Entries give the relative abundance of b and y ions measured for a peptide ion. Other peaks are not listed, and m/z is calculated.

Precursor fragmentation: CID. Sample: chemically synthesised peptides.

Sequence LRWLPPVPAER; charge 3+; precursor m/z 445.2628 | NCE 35
```text
175.119 [9] (y1)
188.103 [1] (y3²⁺)
236.629 [44] (y4²⁺)
270.192 [4] (b2)
285.182 [1] (b4²⁺)
286.164 [1] (y5²⁺)
304.162 [3] (y2)
333.708 [11] (b5²⁺)
334.690 [3] (y6²⁺)
375.199 [8] (y3)
382.234 [32] (b6²⁺)
383.216 [29] (y7²⁺)
431.769 [100] (b7²⁺)
456.272 [1] (b3)
472.251 [82] (y4)
480.295 [2] (b8²⁺)
515.813 [2] (b9²⁺)
532.798 [3] (y9²⁺)
569.356 [13] (b4)
571.320 [3] (y5)
610.849 [5] (y10²⁺)
666.409 [1] (b5)
668.373 [6] (y6)
763.461 [1] (b6)
765.425 [1] (y7)
862.530 [12] (b7)
959.583 [1] (b8)
1030.620 [1] (b9)
```

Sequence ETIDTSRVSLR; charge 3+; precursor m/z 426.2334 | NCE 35
```text
175.119 [1] (y1)
188.121 [1] (y3²⁺)
231.098 [1] (b2)
237.655 [3] (y4²⁺)
288.203 [3] (y2)
315.706 [4] (y5²⁺)
359.222 [32] (y6²⁺)
375.235 [13] (y3)
402.198 [1] (b7²⁺)
409.746 [33] (y7²⁺)
451.733 [1] (b8²⁺)
459.209 [1] (b4)
467.259 [100] (y8²⁺)
474.303 [11] (y4)
495.249 [1] (b9²⁺)
523.801 [12] (y9²⁺)
551.791 [1] (b10²⁺)
560.256 [1] (b5)
574.325 [1] (y10²⁺)
630.405 [1] (y5)
647.288 [1] (b6)
717.437 [1] (y6)
803.389 [1] (b7)
989.490 [1] (b9)
1102.574 [1] (b10)
```

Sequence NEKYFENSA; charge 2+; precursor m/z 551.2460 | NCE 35
```text
177.087 [8] (y2)
244.093 [18] (b2)
268.129 [1] (b4²⁺)
291.130 [10] (y3)
372.188 [9] (b3)
406.185 [1] (b6²⁺)
420.173 [15] (y4)
463.206 [12] (b7²⁺)
494.225 [2] (y8²⁺)
506.722 [100] (b8²⁺)
535.251 [19] (b4)
567.241 [13] (y5)
682.320 [31] (b5)
730.304 [13] (y6)
811.362 [28] (b6)
858.399 [33] (y7)
925.405 [20] (b7)
987.442 [1] (y8)
1012.437 [1] (b8)
```

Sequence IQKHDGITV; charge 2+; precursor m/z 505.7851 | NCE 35
```text
219.134 [40] (y2)
242.150 [29] (b2)
254.156 [1] (b4²⁺)
311.669 [1] (b5²⁺)
321.166 [1] (y6²⁺)
332.218 [1] (y3)
340.180 [1] (b6²⁺)
370.245 [3] (b3)
385.214 [1] (y7²⁺)
389.239 [3] (y4)
396.722 [19] (b7²⁺)
447.246 [100] (b8²⁺)
449.243 [27] (y8²⁺)
622.331 [19] (b5)
641.325 [17] (y6)
679.352 [6] (b6)
769.420 [70] (y7)
792.436 [57] (b7)
893.484 [3] (b8)
897.479 [5] (y8)
```

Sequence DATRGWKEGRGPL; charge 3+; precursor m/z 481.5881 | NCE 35
```text
132.102 [1] (y1)
187.071 [6] (b2)
229.155 [3] (y2)
251.124 [1] (b5²⁺)
286.176 [2] (y3)
288.119 [1] (b3)
314.674 [1] (y6²⁺)
344.164 [1] (b6²⁺)
378.722 [8] (y7²⁺)
408.212 [4] (b7²⁺)
442.277 [3] (y4)
471.761 [2] (y8²⁺)
472.733 [31] (b8²⁺)
499.299 [38] (y5)
500.272 [14] (y9²⁺)
501.242 [10] (b5)
501.244 [10] (b9²⁺)
578.323 [7] (y10²⁺)
579.294 [5] (b10²⁺)
607.805 [4] (b11²⁺)
628.341 [100] (y6)
628.847 [100] (y11²⁺)
656.331 [6] (b12²⁺)
664.365 [5] (y12²⁺)
687.321 [39] (b6)
756.436 [6] (y7)
815.416 [10] (b7)
942.516 [1] (y8)
944.458 [1] (b8)
999.537 [1] (y9)
1001.480 [1] (b9)
```

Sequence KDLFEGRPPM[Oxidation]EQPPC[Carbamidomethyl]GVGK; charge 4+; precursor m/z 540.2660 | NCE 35
```text
180.616 [1] (y4²⁺)
204.134 [1] (y2)
244.129 [1] (b2)
252.644 [1] (b4²⁺)
282.820 [1] (b7³⁺)
303.203 [1] (y3)
309.157 [1] (y6²⁺)
315.171 [1] (b8³⁺)
317.166 [3] (b5²⁺)
345.676 [1] (b6²⁺)
347.522 [1] (b9³⁺)
357.213 [1] (b3)
357.684 [71] (y7²⁺)
360.224 [5] (y4)
396.534 [9] (b10³⁺)
421.713 [1] (y8²⁺)
423.727 [18] (b7²⁺)
439.548 [19] (b11³⁺)
472.253 [3] (b8²⁺)
482.234 [37] (b12³⁺)
486.234 [5] (y9²⁺)
490.239 [1] (y13³⁺)
504.282 [5] (b4)
509.247 [3] (y14³⁺)
514.585 [4] (b13³⁺)
520.255 [11] (y5)
546.936 [2] (b14³⁺)
552.261 [1] (y15³⁺)
594.298 [50] (b10²⁺)
600.280 [3] (b15³⁺)
601.284 [2] (y16³⁺)
608.278 [1] (y11²⁺)
617.308 [19] (y6)
619.287 [2] (b16³⁺)
633.324 [3] (b5)
638.978 [1] (y17³⁺)
652.310 [4] (b17³⁺)
656.805 [2] (y12²⁺)
658.819 [19] (b11²⁺)
671.317 [2] (b18³⁺)
677.320 [1] (y18³⁺)
690.346 [2] (b6)
714.360 [85] (y7)
722.848 [100] (b12²⁺)
734.855 [1] (y13²⁺)
763.366 [3] (y14²⁺)
771.375 [1] (b13²⁺)
819.901 [2] (b14²⁺)
827.887 [1] (y15²⁺)
842.419 [1] (y8)
846.447 [1] (b7)
899.916 [1] (b15²⁺)
928.427 [2] (b16²⁺)
943.500 [1] (b8)
957.964 [1] (y17²⁺)
971.461 [2] (y9)
1006.472 [1] (b18²⁺)
```

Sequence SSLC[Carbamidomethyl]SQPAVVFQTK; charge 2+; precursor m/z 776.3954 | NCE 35
```text
248.160 [2] (y2)
288.155 [1] (b3)
376.219 [5] (y3)
445.261 [1] (y8²⁺)
448.186 [5] (b4)
509.290 [1] (y9²⁺)
523.287 [27] (y4)
535.218 [2] (b5)
622.356 [40] (y5)
632.821 [12] (y11²⁺)
663.277 [21] (b6)
689.363 [8] (y12²⁺)
721.424 [11] (y6)
760.329 [2] (b7)
792.461 [2] (y7)
831.367 [4] (b8)
889.514 [100] (y8)
930.435 [22] (b9)
1017.573 [11] (y9)
1029.503 [15] (b10)
1104.605 [20] (y10)
1176.572 [5] (b11)
1264.635 [4] (y11)
1304.630 [3] (b12)
1377.719 [1] (y12)
1405.678 [3] (b13)
```

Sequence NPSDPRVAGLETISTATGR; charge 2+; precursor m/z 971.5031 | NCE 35
```text
299.135 [1] (b3)
333.188 [1] (y3)
404.225 [1] (y4)
414.162 [1] (b4)
468.243 [1] (y9²⁺)
504.267 [1] (b10²⁺)
505.273 [1] (y5)
511.215 [1] (b5)
553.296 [1] (y11²⁺)
592.305 [1] (y6)
619.312 [1] (b12²⁺)
638.349 [1] (y13²⁺)
667.316 [1] (b6)
705.389 [1] (y7)
716.399 [1] (y14²⁺)
719.370 [1] (b14²⁺)
764.926 [100] (y15²⁺)
805.413 [1] (b16²⁺)
806.437 [1] (y8)
822.439 [1] (y16²⁺)
837.421 [1] (b8)
855.936 [1] (b17²⁺)
865.955 [1] (y17²⁺)
884.447 [1] (b18²⁺)
894.443 [1] (b9)
914.482 [1] (y18²⁺)
935.479 [1] (y9)
1007.527 [1] (b10)
1048.563 [1] (y10)
1105.585 [1] (y11)
1136.569 [1] (b11)
1176.622 [1] (y12)
1237.617 [1] (b12)
1275.690 [1] (y13)
1350.701 [1] (b13)
1431.791 [1] (y14)
1437.733 [1] (b14)
1528.844 [1] (y15)
1538.781 [1] (b15)
1609.818 [1] (b16)
1643.871 [1] (y16)
1710.866 [1] (b17)
1767.887 [1] (b18)
```